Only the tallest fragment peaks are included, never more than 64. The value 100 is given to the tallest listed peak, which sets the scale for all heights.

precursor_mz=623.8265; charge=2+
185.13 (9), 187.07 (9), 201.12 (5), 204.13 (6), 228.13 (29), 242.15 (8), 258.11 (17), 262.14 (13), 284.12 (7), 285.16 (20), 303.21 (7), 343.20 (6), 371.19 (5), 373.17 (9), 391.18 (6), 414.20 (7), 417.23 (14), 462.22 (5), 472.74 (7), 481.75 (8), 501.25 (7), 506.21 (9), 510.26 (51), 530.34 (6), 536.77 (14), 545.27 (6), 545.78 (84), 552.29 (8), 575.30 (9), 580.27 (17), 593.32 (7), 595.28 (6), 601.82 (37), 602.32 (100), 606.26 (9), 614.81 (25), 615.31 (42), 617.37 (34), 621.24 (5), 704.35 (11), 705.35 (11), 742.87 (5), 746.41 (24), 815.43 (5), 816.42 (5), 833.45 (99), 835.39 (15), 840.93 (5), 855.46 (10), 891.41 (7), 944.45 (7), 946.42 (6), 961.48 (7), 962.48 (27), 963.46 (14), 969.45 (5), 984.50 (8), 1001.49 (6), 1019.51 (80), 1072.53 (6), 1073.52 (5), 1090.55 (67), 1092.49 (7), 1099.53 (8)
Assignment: (carb)-LAGESESNLRK, probability 0.99
Modifications: carbamylation on the N-terminus; Molecular formula: C50H87N17O20; Calculated monoisotopic mass: 1245.6313 Da; Explained intensity: 60%; Bonds covered: 8 of 10; Protein: Transitional endoplasmic reticulum ATPase (VCP, P55072); Position in protein: 278-288; Protein's organism: Homo sapiens; Precursor neutral mass: 1245.638 Da
Peak assignments:
185.13 9 unknown
187.07 9 internal-GE
201.12 5 unknown
204.13 6 unknown
228.13 29 b2
242.15 8 unknown
258.11 17 internal-AGE
262.14 13 unknown
284.12 7 unknown
285.16 20 b3
303.21 7 y2
343.20 6 unknown
371.19 5 unknown
373.17 9 unknown
391.18 6 unknown
414.20 7 b4
417.23 14 y7 2+
462.22 5 unknown
472.74 7 y8-H2O 2+
481.75 8 y8 2+
501.25 7 y9-H2O 2+
506.21 9 unknown
510.26 51 y9 2+
530.34 6 y4
536.77 14 y10-H2O 2+
545.27 6 unknown
545.78 84 y10 2+
552.29 8 unknown
575.30 9 unknown
580.27 17 unknown
593.32 7 unknown
595.28 6 unknown
601.82 37 unknown
602.32 100 unknown
606.26 9 unknown
614.81 25 unknown
615.31 42 prec-NH3 2+
617.37 34 y5
621.24 5 unknown
704.35 11 unknown
705.35 11 unknown
742.87 5 unknown
746.41 24 y6
815.43 5 unknown
816.42 5 y7-NH3
833.45 99 y7
835.39 15 unknown
840.93 5 unknown
855.46 10 unknown
891.41 7 unknown
944.45 7 unknown
946.42 6 unknown
961.48 7 unknown
962.48 27 y8
963.46 14 unknown
969.45 5 unknown
984.50 8 unknown
1001.49 6 y9-H2O
1019.51 80 y9
1072.53 6 y10-H2O
1073.52 5 y10-NH3
1090.55 67 y10
1092.49 7 unknown
1099.53 8 unknown

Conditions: Taxon: Homo sapiens. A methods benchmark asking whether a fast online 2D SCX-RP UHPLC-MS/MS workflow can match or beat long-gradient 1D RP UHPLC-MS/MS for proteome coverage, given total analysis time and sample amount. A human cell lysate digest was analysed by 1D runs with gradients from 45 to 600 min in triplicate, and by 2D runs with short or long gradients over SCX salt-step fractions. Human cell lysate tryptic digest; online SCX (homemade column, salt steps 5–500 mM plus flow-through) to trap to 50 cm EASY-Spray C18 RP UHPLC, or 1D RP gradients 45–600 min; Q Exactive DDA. Recorded for this sample: material: cell lysate tryptic digest; method: 1D RP UHPLC-MS/MS, 480 min gradient. Proteins were proteolysed with trypsin. These are HCD spectra.